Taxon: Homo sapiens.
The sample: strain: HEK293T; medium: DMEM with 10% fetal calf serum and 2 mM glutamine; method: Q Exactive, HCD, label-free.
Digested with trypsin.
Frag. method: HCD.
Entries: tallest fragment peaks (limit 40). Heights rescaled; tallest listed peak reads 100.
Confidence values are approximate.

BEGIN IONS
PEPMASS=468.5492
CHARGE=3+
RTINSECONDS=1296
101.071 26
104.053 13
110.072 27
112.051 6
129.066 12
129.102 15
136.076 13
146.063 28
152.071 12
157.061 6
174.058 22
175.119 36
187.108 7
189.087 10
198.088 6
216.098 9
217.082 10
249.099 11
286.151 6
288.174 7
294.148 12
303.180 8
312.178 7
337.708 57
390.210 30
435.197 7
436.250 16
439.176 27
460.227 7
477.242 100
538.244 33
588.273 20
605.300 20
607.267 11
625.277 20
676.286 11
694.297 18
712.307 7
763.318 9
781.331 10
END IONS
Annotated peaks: y1 +R (175.119); y2 +Q (303.180); y3 +S (390.210); y4 +S (477.242); y5 +Q (605.300); b1 +[Acetyl]-M (174.058); b3 +QH (439.176); b4 +V (538.244); b5 +S (625.277); b6 +S (712.307); y2-NH3 (286.151); y5-NH3 (588.273); y5-H2O(2+) (294.148); b5-H2O (607.267); b6-H2O (694.297); b7-H2O (781.331); a1 (146.063); internal-VS (187.108); internal-SQ-H2O (198.088); internal-SQ (216.098); imm Q (101.071); imm M (104.053); imm H (110.072)
Possible peptides: {"[Acetyl]-MQHVSSSQSSQR": "secure, 99%"}
Modified residues: acetylation on the N-terminus | Molecular formula: C54H90N20O22S | Theoretical neutral mass: 1402.6259 Da | Intensity explained: 70% | Cleavages seen: 10 of 11 | Source protein: Putative EP400-like protein (EP400P1, Q6ZTU2) | Location: 1-12